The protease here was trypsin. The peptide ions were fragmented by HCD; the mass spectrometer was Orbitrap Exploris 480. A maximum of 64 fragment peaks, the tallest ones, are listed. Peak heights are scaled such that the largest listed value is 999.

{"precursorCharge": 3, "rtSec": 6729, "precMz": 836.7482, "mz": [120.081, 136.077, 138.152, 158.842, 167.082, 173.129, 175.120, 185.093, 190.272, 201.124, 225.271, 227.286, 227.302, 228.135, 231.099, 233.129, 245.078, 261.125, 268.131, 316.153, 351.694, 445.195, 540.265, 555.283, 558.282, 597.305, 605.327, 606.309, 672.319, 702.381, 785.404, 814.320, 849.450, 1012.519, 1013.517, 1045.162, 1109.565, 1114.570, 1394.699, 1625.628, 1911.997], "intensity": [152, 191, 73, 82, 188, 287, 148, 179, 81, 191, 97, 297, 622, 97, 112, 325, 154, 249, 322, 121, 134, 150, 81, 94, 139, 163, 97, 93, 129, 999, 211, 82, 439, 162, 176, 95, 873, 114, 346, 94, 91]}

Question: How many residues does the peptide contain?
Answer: Residues: 22.

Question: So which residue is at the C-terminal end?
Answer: Arginine, i.e. R.

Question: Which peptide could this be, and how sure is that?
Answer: SLDELNITEVPSTPYFPSITER, probability 0.90

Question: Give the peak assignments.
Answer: imm. F (120.081) | imm. Y (136.077) | internal PS-H2O (167.082) | a2 (173.129) | y1 (175.120) | internal PS (185.093) | b2 (201.124) | internal LN (228.135) | internal TE (231.099) | internal PY-CO (233.129) | internal DE (245.078) | internal PY (261.125) | b3 (316.153) | y6++ (351.694) | b4 (445.195) | b5-H2O (540.265) | y9++ (555.283) | b5 (558.282) | y10-NH3++ (597.305) | y5 (605.327) | b6 (672.319) | y6 (702.381) | b7 (785.404) | y7 (849.450) | y8 (1012.519) | y8 iso1 (1013.517) | y9 (1109.565) | b10 (1114.570) | y12 (1394.699)

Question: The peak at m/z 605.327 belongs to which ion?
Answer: The signal at m/z 605.327 is annotated y5: the last 5 residues (SITER), charge 1+.

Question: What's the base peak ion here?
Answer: m/z 702.381 = y6; the last 6 residues (PSITER), charge 1+.